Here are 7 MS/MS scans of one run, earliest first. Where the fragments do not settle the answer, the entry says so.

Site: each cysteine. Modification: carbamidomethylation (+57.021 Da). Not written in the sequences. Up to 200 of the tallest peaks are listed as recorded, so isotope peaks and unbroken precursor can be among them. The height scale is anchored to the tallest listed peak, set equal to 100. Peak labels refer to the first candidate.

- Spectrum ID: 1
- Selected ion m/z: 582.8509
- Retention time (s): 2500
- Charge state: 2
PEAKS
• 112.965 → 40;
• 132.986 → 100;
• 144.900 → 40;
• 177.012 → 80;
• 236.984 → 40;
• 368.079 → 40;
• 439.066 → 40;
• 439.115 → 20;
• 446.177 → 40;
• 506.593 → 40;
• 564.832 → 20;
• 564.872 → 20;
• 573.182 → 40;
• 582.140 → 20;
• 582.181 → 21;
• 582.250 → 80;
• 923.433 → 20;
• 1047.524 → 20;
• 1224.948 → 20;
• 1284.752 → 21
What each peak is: no assignments
Call: no confident match
Observed mass: 1163.687 Da

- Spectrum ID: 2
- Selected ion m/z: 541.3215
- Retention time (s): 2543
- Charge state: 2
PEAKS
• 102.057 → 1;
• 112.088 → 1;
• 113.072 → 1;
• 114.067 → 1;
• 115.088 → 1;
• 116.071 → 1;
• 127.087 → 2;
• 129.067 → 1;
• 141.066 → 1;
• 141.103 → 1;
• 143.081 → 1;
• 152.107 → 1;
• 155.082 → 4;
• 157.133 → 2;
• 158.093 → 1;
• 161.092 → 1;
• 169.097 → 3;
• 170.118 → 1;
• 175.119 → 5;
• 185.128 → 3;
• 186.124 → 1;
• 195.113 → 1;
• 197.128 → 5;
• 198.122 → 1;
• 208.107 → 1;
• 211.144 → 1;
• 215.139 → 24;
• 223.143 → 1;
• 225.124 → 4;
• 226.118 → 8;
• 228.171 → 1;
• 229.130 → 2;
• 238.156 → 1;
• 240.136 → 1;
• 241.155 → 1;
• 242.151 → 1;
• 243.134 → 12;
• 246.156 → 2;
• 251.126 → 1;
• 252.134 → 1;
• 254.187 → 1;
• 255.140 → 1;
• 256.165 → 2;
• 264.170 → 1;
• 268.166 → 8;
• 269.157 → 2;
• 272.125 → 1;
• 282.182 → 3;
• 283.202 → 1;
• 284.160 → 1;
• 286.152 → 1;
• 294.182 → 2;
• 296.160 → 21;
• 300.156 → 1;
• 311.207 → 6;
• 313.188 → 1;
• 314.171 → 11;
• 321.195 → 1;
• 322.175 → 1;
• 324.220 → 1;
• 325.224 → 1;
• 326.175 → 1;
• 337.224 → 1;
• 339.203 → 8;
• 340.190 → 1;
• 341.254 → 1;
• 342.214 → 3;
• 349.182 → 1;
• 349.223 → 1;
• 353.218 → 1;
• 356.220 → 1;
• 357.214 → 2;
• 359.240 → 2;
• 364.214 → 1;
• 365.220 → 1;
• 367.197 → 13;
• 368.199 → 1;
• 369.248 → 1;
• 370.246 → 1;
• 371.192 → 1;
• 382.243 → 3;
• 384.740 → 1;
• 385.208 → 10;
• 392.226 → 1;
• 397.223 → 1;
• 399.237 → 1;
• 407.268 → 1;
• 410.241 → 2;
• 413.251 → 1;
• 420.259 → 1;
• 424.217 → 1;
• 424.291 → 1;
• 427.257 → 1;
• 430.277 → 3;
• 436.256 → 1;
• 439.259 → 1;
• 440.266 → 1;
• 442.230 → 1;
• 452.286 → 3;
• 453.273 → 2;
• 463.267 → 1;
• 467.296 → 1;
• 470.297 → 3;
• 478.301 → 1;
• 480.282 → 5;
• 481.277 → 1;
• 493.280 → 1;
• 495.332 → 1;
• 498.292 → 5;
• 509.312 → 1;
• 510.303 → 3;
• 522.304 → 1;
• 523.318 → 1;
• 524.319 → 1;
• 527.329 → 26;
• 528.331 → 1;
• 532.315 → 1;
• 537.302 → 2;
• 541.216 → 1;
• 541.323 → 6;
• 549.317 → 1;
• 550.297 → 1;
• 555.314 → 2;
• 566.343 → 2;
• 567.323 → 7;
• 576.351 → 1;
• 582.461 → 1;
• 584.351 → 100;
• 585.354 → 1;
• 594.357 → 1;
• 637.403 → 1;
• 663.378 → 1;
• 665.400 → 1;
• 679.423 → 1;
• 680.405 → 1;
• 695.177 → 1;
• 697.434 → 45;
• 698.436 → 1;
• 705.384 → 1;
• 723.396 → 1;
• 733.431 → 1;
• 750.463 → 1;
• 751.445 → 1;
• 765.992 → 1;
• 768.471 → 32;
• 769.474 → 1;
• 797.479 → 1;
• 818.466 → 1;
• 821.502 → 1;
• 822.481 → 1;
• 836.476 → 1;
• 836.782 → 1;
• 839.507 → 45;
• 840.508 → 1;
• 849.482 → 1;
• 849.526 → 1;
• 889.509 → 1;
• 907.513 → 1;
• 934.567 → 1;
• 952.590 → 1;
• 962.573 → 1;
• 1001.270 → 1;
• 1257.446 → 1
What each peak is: 175.119 -> y1, 246.156 -> y2, 359.240 -> y3, 430.277 -> y4, 527.329 -> y5, 264.170 -> y5(2+), 584.351 -> y6, 697.434 -> y7, 349.223 -> y7(2+), 768.471 -> y8, 384.740 -> y8(2+), 839.507 -> y9, 420.259 -> y9(2+), 952.590 -> y10, 243.134 -> b2, 314.171 -> b3, 385.208 -> b4, 498.292 -> b5, 555.314 -> b6, 158.093 -> y1-NH3, 229.130 -> y2-NH3, 342.214 -> y3-NH3, 413.251 -> y4-NH3, 510.303 -> y5-NH3, 567.323 -> y6-NH3, 680.405 -> y7-NH3, 751.445 -> y8-NH3, 822.481 -> y9-NH3, 225.124 -> b2-H2O, 296.160 -> b3-H2O, 367.197 -> b4-H2O, 480.282 -> b5-H2O, 537.302 -> b6-H2O, 889.509 -> b10-H2O, 102.057 -> a1, 215.139 -> a2, 357.214 -> a4, 470.297 -> a5, 532.315 -> prec-H2O(2+), 541.323 -> prec(2+), 115.088 -> internal AA-CO, 127.087 -> internal GP-CO, 141.103 -> internal PA-CO, 143.081 -> internal AA, 155.082 -> internal GP, 157.133 -> internal LA-CO, 169.097 -> internal PA, 185.128 -> internal LA, 226.118 -> internal GPA, 242.151 -> internal AIG, 256.165 -> internal LAA, 268.166 -> internal IGP, 282.182 -> internal PAL, 313.188 -> internal AAIG, 339.203 -> internal AIGP, 353.218 -> internal PALA, 369.248 -> internal LAAI, 112.088 -> immonium R-NH3, 368.199 -> b4-H2O iso1, 528.331 -> y5 iso1, 585.354 -> y6 iso1, 698.436 -> y7 iso1, 769.474 -> y8 iso1, 840.508 -> y9 iso1
Call: ELAAIGPALAR (secure)
Chemical formula: C48H84N14O14
Calculated mass: 1080.6291 Da
Precursor mass error: -0.6 ppm
Observed mass: 1080.628 Da

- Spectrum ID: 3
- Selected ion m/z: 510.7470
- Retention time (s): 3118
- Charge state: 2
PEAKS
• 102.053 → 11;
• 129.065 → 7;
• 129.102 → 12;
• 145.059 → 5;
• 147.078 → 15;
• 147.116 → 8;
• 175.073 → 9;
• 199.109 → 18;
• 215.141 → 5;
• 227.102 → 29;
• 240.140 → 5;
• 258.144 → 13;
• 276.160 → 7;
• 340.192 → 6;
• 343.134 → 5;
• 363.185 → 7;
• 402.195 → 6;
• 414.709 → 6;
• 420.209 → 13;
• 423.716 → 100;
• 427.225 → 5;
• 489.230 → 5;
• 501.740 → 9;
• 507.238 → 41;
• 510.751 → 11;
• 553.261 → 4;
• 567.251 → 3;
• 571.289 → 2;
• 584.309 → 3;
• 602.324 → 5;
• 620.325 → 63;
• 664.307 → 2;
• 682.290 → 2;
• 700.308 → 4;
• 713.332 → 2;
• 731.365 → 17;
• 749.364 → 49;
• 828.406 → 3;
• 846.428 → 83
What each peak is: 276.160 -> y2, 363.185 -> y3, 420.209 -> y4, 507.238 -> y5, 620.325 -> y6, 749.364 -> y7, 846.428 -> y8, 423.716 -> y8(2+), 175.073 -> b2, 129.102 -> y1-H2O, 258.144 -> y2-H2O, 402.195 -> y4-H2O, 489.230 -> y5-H2O, 602.324 -> y6-H2O, 731.365 -> y7-H2O, 828.406 -> y8-H2O, 414.709 -> y8-H2O(2+), 147.078 -> a2, 501.740 -> prec-H2O(2+), 199.109 -> internal PE-CO, 227.102 -> internal PE, 102.053 -> immonium E
Call: SSPELSGSEK (secure)
Chemical formula: C41H69N11O19
Calculated mass: 1019.4771 Da
Precursor mass error: +2.3 ppm
Observed mass: 1019.479 Da

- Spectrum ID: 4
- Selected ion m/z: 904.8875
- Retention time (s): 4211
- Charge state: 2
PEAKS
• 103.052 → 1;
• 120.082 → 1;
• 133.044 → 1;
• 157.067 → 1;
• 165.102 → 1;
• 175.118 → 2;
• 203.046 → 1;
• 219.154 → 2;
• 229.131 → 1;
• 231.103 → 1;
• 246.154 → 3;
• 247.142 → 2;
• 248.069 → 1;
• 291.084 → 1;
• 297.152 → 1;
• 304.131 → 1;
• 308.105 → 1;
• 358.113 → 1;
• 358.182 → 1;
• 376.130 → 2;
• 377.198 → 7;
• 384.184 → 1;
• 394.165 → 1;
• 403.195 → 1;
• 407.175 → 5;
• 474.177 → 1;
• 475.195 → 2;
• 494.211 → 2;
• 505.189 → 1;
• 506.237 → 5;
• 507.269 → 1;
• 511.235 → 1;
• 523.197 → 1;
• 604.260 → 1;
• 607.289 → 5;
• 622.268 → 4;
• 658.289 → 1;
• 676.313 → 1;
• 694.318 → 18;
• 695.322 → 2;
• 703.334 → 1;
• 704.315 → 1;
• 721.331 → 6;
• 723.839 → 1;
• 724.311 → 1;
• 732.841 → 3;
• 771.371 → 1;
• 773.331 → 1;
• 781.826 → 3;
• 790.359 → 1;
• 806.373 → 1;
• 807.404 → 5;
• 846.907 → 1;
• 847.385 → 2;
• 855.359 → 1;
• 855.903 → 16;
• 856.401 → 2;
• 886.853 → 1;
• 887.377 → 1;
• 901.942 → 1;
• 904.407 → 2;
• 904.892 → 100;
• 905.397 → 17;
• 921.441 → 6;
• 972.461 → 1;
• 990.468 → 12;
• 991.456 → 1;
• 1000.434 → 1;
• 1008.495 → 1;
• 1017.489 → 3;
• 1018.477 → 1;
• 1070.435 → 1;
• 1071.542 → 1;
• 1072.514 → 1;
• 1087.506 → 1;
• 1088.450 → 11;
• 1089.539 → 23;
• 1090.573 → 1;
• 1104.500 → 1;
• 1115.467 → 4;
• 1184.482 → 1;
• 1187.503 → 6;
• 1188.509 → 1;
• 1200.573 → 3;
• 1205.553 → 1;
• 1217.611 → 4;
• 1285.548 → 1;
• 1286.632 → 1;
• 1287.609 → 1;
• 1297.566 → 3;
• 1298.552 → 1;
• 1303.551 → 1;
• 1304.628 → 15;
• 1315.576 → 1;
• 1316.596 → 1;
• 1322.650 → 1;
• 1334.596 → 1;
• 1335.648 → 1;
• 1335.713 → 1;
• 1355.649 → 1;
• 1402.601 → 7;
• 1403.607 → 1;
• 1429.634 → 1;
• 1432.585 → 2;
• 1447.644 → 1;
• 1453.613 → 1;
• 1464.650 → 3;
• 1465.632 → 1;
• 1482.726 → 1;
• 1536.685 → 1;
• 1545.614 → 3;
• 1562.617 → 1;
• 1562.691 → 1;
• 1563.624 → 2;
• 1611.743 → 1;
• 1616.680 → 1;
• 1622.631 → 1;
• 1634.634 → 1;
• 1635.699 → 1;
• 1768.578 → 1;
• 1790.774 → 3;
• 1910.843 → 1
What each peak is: 175.118 -> y1, 246.154 -> y2, 377.198 -> y3, 506.237 -> y4, 607.289 -> y5, 694.318 -> y6, 807.404 -> y7, 921.441 -> y8, 1088.450 -> y9, 1187.503 -> y10, 1315.576 -> y11, 658.289 -> y11(2+), 1402.601 -> y12, 1562.617 -> y13, 781.826 -> y13(2+), 855.359 -> y14(2+), 247.142 -> b2, 407.175 -> b3, 494.211 -> b4, 622.268 -> b5, 721.331 -> b6, 1115.467 -> b9, 1303.551 -> b11, 1432.585 -> b12, 1563.624 -> b13, 1634.634 -> b14, 676.313 -> y6-H2O, 990.468 -> y9-H3PO4, 1070.435 -> y9-H2O, 1089.539 -> y10-H3PO4, 1217.611 -> y11-H3PO4, 1297.566 -> y11-H2O, 1298.552 -> y11-NH3, 1304.628 -> y12-H3PO4, 1464.650 -> y13-H3PO4, 732.841 -> y13-H3PO4(2+), 1611.743 -> y14-H3PO4, 806.373 -> y14-H3PO4(2+), 229.131 -> b2-H2O, 604.260 -> b5-H2O, 703.334 -> b6-H2O, 704.315 -> b6-NH3, 790.359 -> b7-H3PO4, 1017.489 -> b9-H3PO4, 1104.500 -> b10-H3PO4, 1184.482 -> b10-H2O, 1205.553 -> b11-H3PO4, 1285.548 -> b11-H2O, 1334.596 -> b12-H3PO4, 1465.632 -> b13-H3PO4, 1545.614 -> b13-H2O, 1536.685 -> b14-H3PO4, 1616.680 -> b14-H2O, 855.903 -> prec-H3PO4(2+), 904.892 -> prec(2+), 248.069 -> internal CS, 308.105 -> internal FC, 376.130 -> internal CSQ, 475.195 -> internal CSQV, 523.197 -> internal FCSQ, 120.082 -> immonium F, 133.044 -> immonium C(cam), 695.322 -> y6 iso1, 856.401 -> prec-H3PO4(2+) iso1, 905.397 -> prec(2+) iso1, 1188.509 -> y10 iso1, 1403.607 -> y12 iso1
Call: VFCSQVS[Phospho]NLSTEMAR (secure)
Chemical formula: C71H118N21O28PS2
Calculated mass: 1807.7634 Da
Precursor mass error: -1.6 ppm
Observed mass: 1807.760 Da

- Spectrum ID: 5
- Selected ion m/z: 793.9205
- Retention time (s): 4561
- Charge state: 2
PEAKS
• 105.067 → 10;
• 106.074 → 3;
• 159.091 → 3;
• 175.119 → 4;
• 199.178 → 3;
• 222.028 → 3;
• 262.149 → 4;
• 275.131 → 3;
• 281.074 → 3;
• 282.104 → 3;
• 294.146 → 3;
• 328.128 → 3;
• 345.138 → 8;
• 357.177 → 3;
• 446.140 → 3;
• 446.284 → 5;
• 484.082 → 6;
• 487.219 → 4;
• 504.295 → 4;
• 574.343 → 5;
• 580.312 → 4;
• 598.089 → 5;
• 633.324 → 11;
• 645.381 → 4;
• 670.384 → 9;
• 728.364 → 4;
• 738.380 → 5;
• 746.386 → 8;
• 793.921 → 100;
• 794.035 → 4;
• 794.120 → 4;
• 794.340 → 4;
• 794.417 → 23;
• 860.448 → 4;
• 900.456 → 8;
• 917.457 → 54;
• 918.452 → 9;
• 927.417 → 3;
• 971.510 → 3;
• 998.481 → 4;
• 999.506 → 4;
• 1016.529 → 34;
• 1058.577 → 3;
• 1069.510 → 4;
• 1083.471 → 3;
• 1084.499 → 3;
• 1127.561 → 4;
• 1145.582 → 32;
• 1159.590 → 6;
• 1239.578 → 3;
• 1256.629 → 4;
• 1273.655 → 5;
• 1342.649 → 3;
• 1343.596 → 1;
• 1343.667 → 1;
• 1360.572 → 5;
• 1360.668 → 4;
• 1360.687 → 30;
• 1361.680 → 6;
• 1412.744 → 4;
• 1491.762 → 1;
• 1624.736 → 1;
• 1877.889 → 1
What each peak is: 175.119 -> y1, 633.324 -> y5, 860.448 -> y7, 917.457 -> y8, 1016.529 -> y9, 1145.582 -> y10, 1273.655 -> y11, 1360.668 -> y12, 670.384 -> b6, 1412.744 -> b13, 900.456 -> y8-NH3, 999.506 -> y9-NH3, 1127.561 -> y10-H2O, 1256.629 -> y11-NH3, 1342.649 -> y12-H2O, 728.364 -> y13-H2O(2+), 199.178 -> a2, 793.921 -> prec(2+), 345.138 -> internal SQE, 357.177 -> internal QEV
Call: LISQEVGNIESLER (secure)
Chemical formula: C67H115N19O25
Calculated mass: 1585.8312 Da
Precursor mass error: -3.0 ppm
Observed mass: 1585.826 Da

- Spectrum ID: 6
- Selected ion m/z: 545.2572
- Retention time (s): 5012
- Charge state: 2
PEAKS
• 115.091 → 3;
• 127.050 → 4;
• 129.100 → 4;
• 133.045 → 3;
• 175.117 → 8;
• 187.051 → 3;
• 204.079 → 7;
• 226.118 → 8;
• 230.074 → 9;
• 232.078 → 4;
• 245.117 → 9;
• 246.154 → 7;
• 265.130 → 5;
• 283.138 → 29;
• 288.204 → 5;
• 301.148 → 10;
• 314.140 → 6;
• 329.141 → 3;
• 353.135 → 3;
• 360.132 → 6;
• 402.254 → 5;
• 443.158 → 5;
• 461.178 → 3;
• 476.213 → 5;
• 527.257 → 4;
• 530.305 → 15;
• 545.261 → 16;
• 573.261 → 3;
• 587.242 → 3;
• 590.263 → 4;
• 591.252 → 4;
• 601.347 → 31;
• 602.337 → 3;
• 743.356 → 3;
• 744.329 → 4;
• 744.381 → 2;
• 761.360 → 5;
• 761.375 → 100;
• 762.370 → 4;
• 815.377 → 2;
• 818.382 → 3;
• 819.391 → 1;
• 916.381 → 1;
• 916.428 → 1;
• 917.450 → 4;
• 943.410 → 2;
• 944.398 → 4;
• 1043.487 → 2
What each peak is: 175.117 -> y1, 288.204 -> y2, 530.305 -> y4, 601.347 -> y5, 761.375 -> y6, 917.450 -> y8, 230.074 -> b3, 329.141 -> b4, 744.329 -> y6-NH3, 301.148 -> a4, 360.132 -> internal CAQ
Call: GDGVCAQNLR (secure)
Chemical formula: C42H72N16O16S
Calculated mass: 1088.5033 Da
Precursor mass error: -3.2 ppm
Observed mass: 1088.500 Da

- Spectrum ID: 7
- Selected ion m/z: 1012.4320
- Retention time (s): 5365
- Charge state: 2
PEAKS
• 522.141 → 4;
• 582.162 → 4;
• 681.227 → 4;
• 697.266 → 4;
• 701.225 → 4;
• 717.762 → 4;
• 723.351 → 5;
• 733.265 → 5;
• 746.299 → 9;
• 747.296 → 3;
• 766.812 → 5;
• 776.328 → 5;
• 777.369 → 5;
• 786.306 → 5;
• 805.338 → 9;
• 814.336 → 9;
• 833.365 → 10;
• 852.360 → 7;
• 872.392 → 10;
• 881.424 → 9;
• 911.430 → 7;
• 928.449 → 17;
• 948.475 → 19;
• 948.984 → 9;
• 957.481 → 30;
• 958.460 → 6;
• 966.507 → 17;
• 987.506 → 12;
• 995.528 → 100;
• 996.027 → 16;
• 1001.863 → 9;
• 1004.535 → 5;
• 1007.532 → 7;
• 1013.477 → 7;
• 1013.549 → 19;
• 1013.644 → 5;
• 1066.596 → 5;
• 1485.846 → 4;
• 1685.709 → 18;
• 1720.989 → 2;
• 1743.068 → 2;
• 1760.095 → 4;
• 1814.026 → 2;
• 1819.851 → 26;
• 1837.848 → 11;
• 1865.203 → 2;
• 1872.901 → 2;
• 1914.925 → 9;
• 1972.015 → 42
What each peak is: no assignments
Call: unassigned
Observed mass: 2022.849 Da

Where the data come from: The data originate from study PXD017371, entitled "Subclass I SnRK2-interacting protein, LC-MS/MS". Taxonomy: Arabidopsis thaliana. Digest: trypsin. Acquired on TripleTOF 5600.